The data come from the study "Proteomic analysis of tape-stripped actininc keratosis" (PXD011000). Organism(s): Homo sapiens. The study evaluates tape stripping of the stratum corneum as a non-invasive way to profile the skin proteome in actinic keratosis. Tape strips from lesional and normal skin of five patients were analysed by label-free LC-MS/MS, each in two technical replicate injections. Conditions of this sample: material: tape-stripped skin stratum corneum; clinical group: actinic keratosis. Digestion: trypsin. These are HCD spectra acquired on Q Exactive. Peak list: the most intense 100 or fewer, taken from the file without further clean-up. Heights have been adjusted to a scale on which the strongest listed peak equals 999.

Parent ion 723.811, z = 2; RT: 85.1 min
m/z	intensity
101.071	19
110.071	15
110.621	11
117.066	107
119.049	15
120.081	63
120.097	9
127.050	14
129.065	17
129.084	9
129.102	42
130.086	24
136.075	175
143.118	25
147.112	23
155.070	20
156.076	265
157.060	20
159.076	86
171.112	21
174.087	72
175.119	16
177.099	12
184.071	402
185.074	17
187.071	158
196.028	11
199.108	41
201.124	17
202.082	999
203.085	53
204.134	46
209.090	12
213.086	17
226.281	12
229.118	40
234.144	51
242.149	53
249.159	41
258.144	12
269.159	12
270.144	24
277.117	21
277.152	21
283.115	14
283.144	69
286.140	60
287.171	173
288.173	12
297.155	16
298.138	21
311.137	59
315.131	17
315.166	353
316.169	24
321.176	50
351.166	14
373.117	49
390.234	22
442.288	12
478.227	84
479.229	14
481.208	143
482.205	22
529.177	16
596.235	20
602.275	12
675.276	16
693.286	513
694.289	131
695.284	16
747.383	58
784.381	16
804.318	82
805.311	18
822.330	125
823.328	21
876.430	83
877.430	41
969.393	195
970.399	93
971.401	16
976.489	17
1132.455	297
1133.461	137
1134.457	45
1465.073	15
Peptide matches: {"(+57.02)-SGIYFEPDC(+57.02)SSK": "75%", "another sequence or form": "25%"}
Measured neutral mass: 1445.607 Da
Assigned peaks:
117.066: a1
120.081: imm F
129.102: y1-18
130.086: y1-17
136.075: imm Y
143.118: int(GI-28)
147.112: y1
171.112: int(GI)
174.087: a2
184.071: b2-18
185.074: b2-18+i
202.082: b2
203.085: b2+i
213.086: int(PD)
234.144: y2
249.159: int(IY-28)
277.117: int(FE)
277.152: int(IY)
283.144: int(YF-28)
287.171: a3
288.173: a3+i
297.155: b3-18
311.137: int(YF)
315.166: b3
316.169: b3+i
321.176: y3
373.117: int(PDC(+57.02))
478.227: b4
479.229: b4+i
481.208: y4
596.235: y5
675.276: y6-18
693.286: y6
694.289: y6+i
804.318: y7-18
805.311: y7-17
822.330: y7
823.328: y7+i
969.393: y8
970.399: y8+i
971.401: y8+2i
1132.455: y9
1133.461: y9+i
1134.457: y9+2i